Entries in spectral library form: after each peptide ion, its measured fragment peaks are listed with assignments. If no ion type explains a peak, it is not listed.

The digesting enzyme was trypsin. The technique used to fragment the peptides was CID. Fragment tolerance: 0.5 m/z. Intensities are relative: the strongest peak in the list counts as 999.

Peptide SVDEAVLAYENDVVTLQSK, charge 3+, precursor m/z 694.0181
[362.3] 96 [y3] | [475.3] 102 [y4] | [484.2] 186 [b5-H2O] | [502.3] 86 [b5 or y9(2+)] | [567.0] 105 [y10(2+)] |
[576.4] 469 [y5] | [577.5] 154 [y5 13C] | [583.3] 279 [b6-H2O] | [584.4] 81 [b6-H2O 13C] | [601.3] 240 [b6] |
[602.3] 76 [b6 13C] | [648.6] 574 [y11(2+)] | [675.5] 783 [y6] | [684.0] 334 [y12(2+)] | [703.5] 82 [b13(2+)] |
[714.5] 190 [b7] | [740.6] 999 [y13(2+)] | [752.9] 209 [b14(2+)] | [767.4] 128 [b8-H2O] | [774.5] 254 [y7] |
[775.6] 109 [y7 13C] | [785.4] 240 [b8] | [786.5] 87 [b8 13C] | [803.5] 101 [b15(2+)] | [938.7] 95 [y17-H2O(2+)] |
[947.8] 334 [y17(2+)] | [1003.7] 73 [y9] | [1306.7] 77 [b12]
Estimated probability: 0.99

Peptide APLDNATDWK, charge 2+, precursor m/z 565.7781
[315.3] 23 [y2-H2O] | [316.3] 55 [y2-NH3] | [333.3] 839 [y2] | [397.4] 61 [b4] | [448.3] 51 [y3] |
[482.0] 94 [y8(2+)] | [494.4] 30 [b5-NH3] | [511.4] 29 [b5] | [530.5] 629 [y9(2+)] | [549.4] 79 [y4] |
[550.5] 26 [y4 13C] | [557.1] 296 [precursor-H2O(2+)] | [582.4] 26 [b6] | [620.4] 49 [y5] | [665.4] 16 [b7-H2O] |
[734.4] 149 [y6] | [735.4] 29 [y6 13C] | [780.4] 44 [b8-H2O] | [781.4] 62 [b8-NH3] | [782.5] 14 [b8-NH3 13C] |
[798.4] 999 [b8] | [799.4] 305 [b8 13C] | [849.4] 205 [y7] | [850.5] 83 [y7 13C] | [962.5] 228 [y8] |
[963.5] 88 [y8 13C]
Estimated probability: 0.99